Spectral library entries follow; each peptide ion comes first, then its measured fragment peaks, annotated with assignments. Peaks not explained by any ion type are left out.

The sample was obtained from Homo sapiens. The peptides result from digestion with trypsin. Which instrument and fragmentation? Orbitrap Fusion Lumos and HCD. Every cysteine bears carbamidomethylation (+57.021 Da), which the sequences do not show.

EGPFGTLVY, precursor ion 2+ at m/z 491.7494
(120.081 4) "Imm-F"
(127.087 2) "int(GP-CO)"
(136.076 53) "Imm-Y"
(155.082 3) "int(GP)"
(159.077 2) "a2"
(182.082 100) "y1"
(185.166 6) "int(LV-CO)"
(213.161 4) "int(LV)"
(215.140 2) "int(TL)"
(217.135 10) "int(PF-CO)"
(245.130 4) "int(PF)"
(254.151 11) "int(GTL-H2O)"
(266.115 12) "b3-H2O"
(272.162 4) "int(GTL)"
(281.151 13) "y2"
(284.127 2) "b3"
(302.152 8) "int(GPF)"
(359.173 4) "int(GPFG)"
(371.231 3) "int(GTLV)"
(403.200 10) "a4"
(413.185 8) "b4-H2O"
(431.195 2) "b4"
(460.222 3) "a5"
(470.206 7) "b5-H2O"
(488.216 2) "b5"
(516.284 4) "int(PFGTL)"
(571.254 23) "b6-H2O"
(589.265 8) "b6"
(674.354 4) "a7"
(684.338 24) "b7-H2O"
(702.348 9) "b7"
(783.406 5) "b8-H2O"
(801.418 2) "b8"
Reliability: 99%